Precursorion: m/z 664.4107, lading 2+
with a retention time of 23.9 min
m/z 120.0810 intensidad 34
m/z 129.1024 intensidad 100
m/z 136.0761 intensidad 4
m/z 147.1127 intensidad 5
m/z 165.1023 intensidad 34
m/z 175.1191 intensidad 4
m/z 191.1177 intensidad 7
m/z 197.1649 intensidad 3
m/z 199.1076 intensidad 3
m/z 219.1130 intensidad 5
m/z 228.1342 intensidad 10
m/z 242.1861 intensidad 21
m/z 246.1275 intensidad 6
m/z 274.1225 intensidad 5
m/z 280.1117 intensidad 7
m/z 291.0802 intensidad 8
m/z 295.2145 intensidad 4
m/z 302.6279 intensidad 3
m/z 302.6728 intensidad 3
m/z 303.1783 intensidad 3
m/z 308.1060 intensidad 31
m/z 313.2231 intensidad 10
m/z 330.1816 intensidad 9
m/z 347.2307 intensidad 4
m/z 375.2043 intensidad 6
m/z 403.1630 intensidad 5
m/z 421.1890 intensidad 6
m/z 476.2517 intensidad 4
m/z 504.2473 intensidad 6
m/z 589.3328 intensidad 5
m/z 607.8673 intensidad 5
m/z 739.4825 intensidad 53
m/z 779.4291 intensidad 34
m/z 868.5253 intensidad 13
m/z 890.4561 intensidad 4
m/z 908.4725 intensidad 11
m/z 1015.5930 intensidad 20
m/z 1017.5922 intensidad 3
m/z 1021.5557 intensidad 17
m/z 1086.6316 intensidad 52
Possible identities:
- LKAFEPILLAGR 99%
Mods: none
Chemical formula: C63H106N16O15
Calculated mass: 1326.8024 Da
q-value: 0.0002
Order not fixed by the main ion series: P6-L9, A10-G11
What each peak is:
120.0810 imm(F)
175.1191 y1
242.1861 b2
295.2145 b3-H2O
303.1783 y3
313.2231 b3
476.2517 internal-KAFE
589.3328 b5
607.8673 y11^2
739.4825 y7
868.5253 y8
1015.5930 y9
1086.6316 y10
Likely also present: FC(cam)LEPTSFTVK (2+, m/z 664.83): y1 147.1127, b2 308.1060, y3 347.2307, b3 421.1890, y7 779.4291, y8 908.4725, y9 1021.5557

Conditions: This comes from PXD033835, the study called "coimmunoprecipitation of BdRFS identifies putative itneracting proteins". Sample from Brachypodium distachyon. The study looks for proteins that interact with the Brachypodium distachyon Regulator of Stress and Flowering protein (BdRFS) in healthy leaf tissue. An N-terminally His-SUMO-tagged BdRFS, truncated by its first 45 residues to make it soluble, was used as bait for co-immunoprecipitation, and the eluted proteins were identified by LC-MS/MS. Recorded for this sample: material: leaf; health: healthy; extract: co-immunoprecipitation eluate, in-gel trypsin digest. Protease for the digest: trypsin. MS instrument: Q Exactive HF | fragmentation: HCD.